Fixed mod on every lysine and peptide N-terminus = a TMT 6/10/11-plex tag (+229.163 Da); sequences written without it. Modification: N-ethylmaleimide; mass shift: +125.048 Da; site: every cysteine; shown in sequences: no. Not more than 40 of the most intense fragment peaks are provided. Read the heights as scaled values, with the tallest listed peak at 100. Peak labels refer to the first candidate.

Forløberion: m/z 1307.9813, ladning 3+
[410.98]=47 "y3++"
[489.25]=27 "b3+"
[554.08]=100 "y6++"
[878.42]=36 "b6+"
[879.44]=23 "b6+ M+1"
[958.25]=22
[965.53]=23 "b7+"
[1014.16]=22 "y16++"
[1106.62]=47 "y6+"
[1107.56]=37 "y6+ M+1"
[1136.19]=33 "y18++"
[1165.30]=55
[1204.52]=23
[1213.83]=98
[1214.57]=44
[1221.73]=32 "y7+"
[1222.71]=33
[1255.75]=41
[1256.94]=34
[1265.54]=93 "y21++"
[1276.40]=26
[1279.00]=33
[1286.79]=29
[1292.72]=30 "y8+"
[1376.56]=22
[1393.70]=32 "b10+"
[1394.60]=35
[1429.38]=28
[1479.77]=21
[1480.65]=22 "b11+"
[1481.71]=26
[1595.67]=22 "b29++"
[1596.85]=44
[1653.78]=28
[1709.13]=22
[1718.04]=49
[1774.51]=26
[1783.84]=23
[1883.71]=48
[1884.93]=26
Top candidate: GSDELFSTCVSNGPFIMSSSASAAN(+0.98)GNDSKK
Est. probability: 0.85
Mods: deamidation on N25
Molecular formula: C158[13C]12H268N39[15N]3O59S2
Precursor mass error: +5.2 ppm
Bond coverage: 12 of 30
Protein match: Polypyrimidine tract-binding protein 1 (Ptbp1, P17225)
Protein positions: 15-45
Residues whose order the peaks leave open: G1-D3, E4-F6, T8-V10, N12-G13, P14-F15, I16-A23, G26-D28

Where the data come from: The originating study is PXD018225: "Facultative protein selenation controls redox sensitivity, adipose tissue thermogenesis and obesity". The biological source of the sample is Mus musculus. Enzyme: trypsin. How were the spectra acquired? On LTQ Orbitrap Velos, using CID. Expect fragment mass errors of up to 0.5 m/z.